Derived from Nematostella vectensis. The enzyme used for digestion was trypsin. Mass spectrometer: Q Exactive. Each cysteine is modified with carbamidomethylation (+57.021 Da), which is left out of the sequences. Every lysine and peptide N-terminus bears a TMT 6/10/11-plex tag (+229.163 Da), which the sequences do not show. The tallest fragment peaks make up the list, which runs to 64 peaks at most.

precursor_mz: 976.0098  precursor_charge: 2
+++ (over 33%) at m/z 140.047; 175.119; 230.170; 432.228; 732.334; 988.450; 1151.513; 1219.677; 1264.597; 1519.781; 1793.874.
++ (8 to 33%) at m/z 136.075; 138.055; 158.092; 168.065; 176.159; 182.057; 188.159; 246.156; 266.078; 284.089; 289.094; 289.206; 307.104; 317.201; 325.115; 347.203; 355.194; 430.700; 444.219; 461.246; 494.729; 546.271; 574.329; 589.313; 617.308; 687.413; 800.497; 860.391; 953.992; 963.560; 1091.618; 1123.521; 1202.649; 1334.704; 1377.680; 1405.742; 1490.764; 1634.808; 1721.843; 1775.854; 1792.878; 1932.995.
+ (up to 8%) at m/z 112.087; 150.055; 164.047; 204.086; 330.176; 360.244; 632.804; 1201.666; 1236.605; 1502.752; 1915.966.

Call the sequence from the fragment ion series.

The precursor ion at m/z 976.0098 carries charge 2+, so its neutral mass is 1950.005 Da.

y-ion series, C-terminus onward, starting at 19.018 (water plus a proton):
y1 175.119: +156.101 = R
y2 246.156: +71.037 = A
y3 347.203: +101.047 = T
y4 461.246: +114.043 = N
y5 574.329: +113.083 = L/I
y6 687.413: +113.084 = L/I
y7 800.497: +113.084 = L/I
y8 963.560: +163.063 = Y
y9 1091.618: +128.058 = Q
y10 1219.677: +128.059 = Q
y11 1334.704: +115.027 = D
y12 1405.742: +71.038 = A
y13 1519.781: +114.039 = N
y14 1634.808: +115.027 = D
Last y ion to MH+: 316.20 = S with the terminal +229.16

The b ladder begins at 1.007 (a proton) and is read from the N-terminus:
b1 317.201: +316.194 = S with the terminal +229.16
b2 432.228: +115.027 = D
b3 546.271: +114.043 = N
b4 617.308: +71.037 = A
b5 732.334: +115.026 = D
b6 860.391: +128.057 = Q
b7 988.450: +128.059 = Q
b8 1151.513: +163.063 = Y
b9 1264.597: +113.084 = L/I
b10 1377.680: +113.083 = L/I
b11 1490.764: +113.084 = L/I

SDNADQQYLILNTAR, calculated mass 1950.001 Da, is the peptide that was matched. The masses do not tell L from I, so that choice is not read from the ladders.

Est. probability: 99%
Ions assigned:
  175.12 y1
  246.16 y2
  347.20 y3
  461.25 y4
  574.33 y5
  687.41 y6
  800.50 y7
  963.56 y8
  1091.62 y9
  1219.68 y10
  1334.70 y11
  1405.74 y12
  1519.78 y13
  1634.81 y14
  317.20 b1
  432.23 b2
  546.27 b3
  617.31 b4
  732.33 b5
  860.39 b6
  988.45 b7
  1151.51 b8
  1264.60 b9
  1377.68 b10
  1490.76 b11
  158.09 y1-NH3
  330.18 y3-NH3
  444.22 y4-NH3
  1201.67 y10-H2O
  1202.65 y10-NH3
  1502.75 y13-NH3
  289.21 a1
  589.31 a4
  1123.52 a8
  1236.61 a9
  112.09 R-NH3 immonium
  136.08 Y immonium
  230.17 intact tag